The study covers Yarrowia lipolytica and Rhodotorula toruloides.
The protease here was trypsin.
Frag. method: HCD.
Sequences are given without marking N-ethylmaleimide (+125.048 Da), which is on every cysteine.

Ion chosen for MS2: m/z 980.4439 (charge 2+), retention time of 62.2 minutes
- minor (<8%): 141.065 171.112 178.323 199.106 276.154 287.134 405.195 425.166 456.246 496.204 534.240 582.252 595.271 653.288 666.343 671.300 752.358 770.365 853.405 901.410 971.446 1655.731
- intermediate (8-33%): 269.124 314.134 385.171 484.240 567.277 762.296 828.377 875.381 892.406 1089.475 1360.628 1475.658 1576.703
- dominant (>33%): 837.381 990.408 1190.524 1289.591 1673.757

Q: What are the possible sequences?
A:
1) ASQPTDAVTVDLCEEEK - 99%

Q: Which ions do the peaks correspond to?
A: b2-18 (141.07), internal AV (171.11), internal PT (199.11), b3-18 (269.12), y2 (276.15), b3 (287.13), internal PTD (314.13), internal PTDA (385.17), y3 (405.20), internal PTDAV (484.24), y4 (534.24), b6-18 (582.25), b7-18 (653.29), b7 (671.30), b8-18 (752.36), y5 (762.30), b8 (770.37), y14-18^2 (828.38), y14^2 (837.38), b9-18 (853.41), y6 (875.38), y15-18^2 (892.41), y15^2 (901.41), precursor-18^2 (971.45), y7 (990.41), y8 (1089.48), y9 (1190.52), y10 (1289.59), y11 (1360.63), y12 (1475.66), y13 (1576.70), y14-18 (1655.73), y14 (1673.76)

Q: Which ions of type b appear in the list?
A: b3, b7 and b8.

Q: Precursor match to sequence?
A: Theoretical m/z 980.4462; mass error -2.4 ppm.